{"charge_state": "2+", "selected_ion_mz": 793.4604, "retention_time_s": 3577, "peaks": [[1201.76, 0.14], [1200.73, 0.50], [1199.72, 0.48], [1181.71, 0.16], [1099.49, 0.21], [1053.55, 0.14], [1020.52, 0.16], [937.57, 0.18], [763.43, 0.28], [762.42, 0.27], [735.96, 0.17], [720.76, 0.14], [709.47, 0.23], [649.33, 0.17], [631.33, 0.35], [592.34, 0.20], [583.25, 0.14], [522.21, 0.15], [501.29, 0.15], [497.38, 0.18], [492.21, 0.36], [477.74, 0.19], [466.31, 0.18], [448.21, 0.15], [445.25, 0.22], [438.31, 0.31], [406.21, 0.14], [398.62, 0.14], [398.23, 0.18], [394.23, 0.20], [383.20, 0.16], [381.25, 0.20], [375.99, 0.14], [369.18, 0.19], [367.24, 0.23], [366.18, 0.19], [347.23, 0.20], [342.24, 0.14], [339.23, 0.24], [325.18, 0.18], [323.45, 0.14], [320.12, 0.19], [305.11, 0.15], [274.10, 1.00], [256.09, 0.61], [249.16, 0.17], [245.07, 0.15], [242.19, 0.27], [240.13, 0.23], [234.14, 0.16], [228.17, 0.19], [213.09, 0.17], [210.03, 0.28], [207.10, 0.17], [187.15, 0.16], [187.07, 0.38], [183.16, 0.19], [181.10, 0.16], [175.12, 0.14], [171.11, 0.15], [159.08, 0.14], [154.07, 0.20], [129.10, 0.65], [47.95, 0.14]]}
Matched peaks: 234.14 -> y2, 347.23 -> y3, 592.34 -> y6, 1199.72 -> y12, 735.96 -> y15²⁺, 187.07 -> b2, 274.10 -> b3, 937.57 -> b9, 129.10 -> y1-H2O, 631.33 -> y7-H2O, 1181.71 -> y12-H2O, 256.09 -> b3-H2O, 369.18 -> b4-H2O, 159.08 -> a2, 438.31 -> int. PLKV, 1200.73 -> y12 isotope
Candidates, best first:
- DASLPLKVLGTGSLSK - 99%
Chemical formula: C70H124N18O23
Error: -1.5 ppm
Explained intensity: 39%
Bonds covered: 8 of 15
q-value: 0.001
Protein's organism: Chlamydomonas reinhardtii
Neutral mass: 1584.906 Da
Stretches of unproven order: P5-L9, T11-S13, S15-K16

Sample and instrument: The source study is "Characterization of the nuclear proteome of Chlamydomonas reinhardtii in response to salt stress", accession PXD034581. Taxonomy: Chlamydomonas reinhardtii. Sample details: strain: CC-503 cw92 mt+; material: cells; extract: nuclear proteins; medium: TAP medium; time: 24 h. Digestion: trypsin. Spectra were acquired on maXis.